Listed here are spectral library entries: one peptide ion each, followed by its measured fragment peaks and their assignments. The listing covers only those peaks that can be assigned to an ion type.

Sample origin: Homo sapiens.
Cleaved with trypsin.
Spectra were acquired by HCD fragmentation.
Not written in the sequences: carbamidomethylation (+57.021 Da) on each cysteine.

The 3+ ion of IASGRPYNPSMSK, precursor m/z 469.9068
104.053|10 = imm. M
129.102|21 = y1-H2O
130.086|11 = y1-NH3
147.113|21 = y1
157.098|3 = internal PS-CO
157.134|47 = a2
167.081|3 = internal PS-H2O
185.093|3 = internal PS
185.128|25 = b2
216.134|10 = y2-H2O
219.080|2 = internal SM
234.145|41 = y2
301.162|6 = internal SGR
365.185|11 = y3
372.199|6 = internal ASGR
375.167|3 = internal PYN
403.164|3 = internal PSMS
452.218|4 = y4
531.256|4 = y5-H2O
549.270|18 = y5
568.778|5 = y10²⁺
603.291|6 = y11-H2O²⁺
612.296|86 = y11²⁺
638.809|21 = y12-H2O²⁺
647.814|100 = y12²⁺
663.312|3 = y6
923.429|9 = y8
Reliability: confident, 99%

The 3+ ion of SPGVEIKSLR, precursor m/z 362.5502
127.088|2 = internal PG-CO
155.083|16 = internal PG
157.098|54 = a2
173.130|3 = internal SL-CO
175.120|15 = y1
185.093|11 = b2
188.123|1 = y3²⁺
201.124|2 = internal SL
224.105|2 = b3-H2O
229.120|4 = internal VE
242.116|3 = b3
242.188|3 = internal IK
243.657|4 = y4-NH3²⁺
252.170|6 = y4²⁺
254.152|14 = internal PGV
286.142|16 = internal GVE
288.205|7 = y2
299.707|2 = y5-H2O²⁺
308.713|29 = y5²⁺
313.190|2 = a4
333.540|100 = y9³⁺
341.186|2 = b4
356.208|2 = b7²⁺
356.547|2 = p-H2O³⁺
358.212|1 = y3-NH3
364.229|23 = y6-H2O²⁺
371.231|1 = internal EIK
373.234|8 = y6²⁺
375.238|69 = y3
383.195|30 = internal PGVE
399.225|2 = internal GVEI
422.769|11 = y7²⁺
442.278|2 = y8-H2O²⁺
451.280|82 = y8²⁺
452.218|2 = b5-H2O
470.229|4 = b5
485.323|2 = y4-H2O
486.308|3 = y4-NH3
496.281|4 = internal PGVEI
499.807|38 = y9²⁺
503.334|51 = y4
599.394|1 = y5-NH3
616.418|29 = y5
727.449|4 = y6-H2O
745.461|36 = y6
844.532|3 = y7
901.552|9 = y8
Reliability: confident, 99%

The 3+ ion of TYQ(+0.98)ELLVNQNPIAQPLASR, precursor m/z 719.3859
101.071|17 = imm. Q
102.056|6 = imm. E
136.076|19 = imm. Y
175.119|6 = y1
183.149|27 = internal PI-CO
185.165|28 = internal LV-CO
211.145|10 = internal PI
213.160|10 = internal LV
237.123|80 = a2
243.109|27 = internal NQ
265.119|35 = b2
357.152|9 = internal NQN
394.163|9 = b3
476.784|5 = y9²⁺
523.206|9 = b4
543.326|77 = y5
618.276|9 = b5-H2O
636.286|8 = b5
671.389|30 = y6
731.361|8 = b6-H2O
742.423|97 = y7
848.438|5 = b7
855.505|16 = y8
952.561|100 = y9
1066.599|17 = y10
1204.575|8 = b10
Reliability: confident, 99%

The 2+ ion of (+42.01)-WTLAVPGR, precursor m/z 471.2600
155.081|1 = internal PG
158.094|1 = y1-NH3
159.092|10 = imm. W
175.119|22 = y1
187.144|24 = internal TL-CO
197.127|1 = internal VP
201.102|22 = a1
215.114|2 = y2-NH3
215.139|9 = internal TL
229.097|25 = b1
268.166|8 = internal AVP
286.176|5 = internal TLA
311.184|1 = y3-H2O
312.134|13 = b2-H2O
312.167|35 = y3-NH3
329.193|55 = y3
330.145|17 = b2
411.237|1 = y4-NH3
425.219|13 = b3-H2O
428.262|38 = y4
443.229|5 = b3
499.299|100 = y5
514.266|2 = b4
612.384|31 = y6
713.432|17 = y7
Reliability: probable, 90%

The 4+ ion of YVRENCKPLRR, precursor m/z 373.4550
112.087|4 = imm. R-NH3
133.043|2 = imm. C(cam)
136.076|79 = imm. Y
175.119|14 = y1
235.144|11 = a2
262.669|2 = y4-NH3²⁺
271.182|15 = y4²⁺
277.166|2 = y6³⁺
335.230|4 = y5²⁺
367.246|2 = internal PLR
369.200|6 = p-NH3⁴⁺
369.450|5 = p-NH3⁴⁺+i
410.228|33 = y9³⁺
415.245|6 = y6²⁺
443.251|100 = y10³⁺
463.753|2 = y7-NH3²⁺
472.267|3 = y7²⁺
499.263|3 = internal VREN
524.331|9 = y4-NH3
527.783|2 = y8-H2O²⁺
528.279|3 = y8-NH3²⁺
536.788|5 = y8²⁺
541.357|7 = y4
606.325|3 = y9-NH3²⁺
662.327|2 = b5
Reliability: confident, 99%

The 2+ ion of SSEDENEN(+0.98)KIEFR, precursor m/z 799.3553
147.077|5 = a2
157.062|5 = b2-H2O
158.093|4 = y1-NH3
175.072|19 = b2
175.120|36 = y1
199.072|15 = internal SE-H2O
217.084|5 = internal SE
226.084|4 = internal EN-H2O
227.069|4 = internal ED-H2O
244.095|6 = internal EN
245.078|16 = internal ED
286.105|22 = b3-H2O
322.190|92 = y2
332.111|8 = internal SED
401.131|6 = b4-H2O
419.142|22 = b4
451.231|57 = y3
461.152|6 = internal SEDE
487.220|4 = internal NEN(+0.98)K
488.163|4 = internal EDEN
530.172|7 = b5-H2O
548.187|7 = b5
564.320|64 = y4
581.283|5 = y9-H2O²⁺
590.290|25 = y9²⁺
645.199|4 = b6-NH3
647.801|25 = y10²⁺
648.306|30 = y10²⁺+i
662.232|6 = b6
692.412|74 = y5
712.320|23 = y11²⁺
755.843|9 = y12²⁺
790.342|42 = p-H2O²⁺
790.854|42 = p-NH3²⁺
807.442|100 = y6
918.468|7 = y7-H2O
936.487|38 = y7
1033.497|19 = y8-NH3
1050.534|48 = y8
1147.485|8 = b10
1179.564|21 = y9
1276.530|6 = b11
1294.588|20 = y10
Reliability: confident, 99%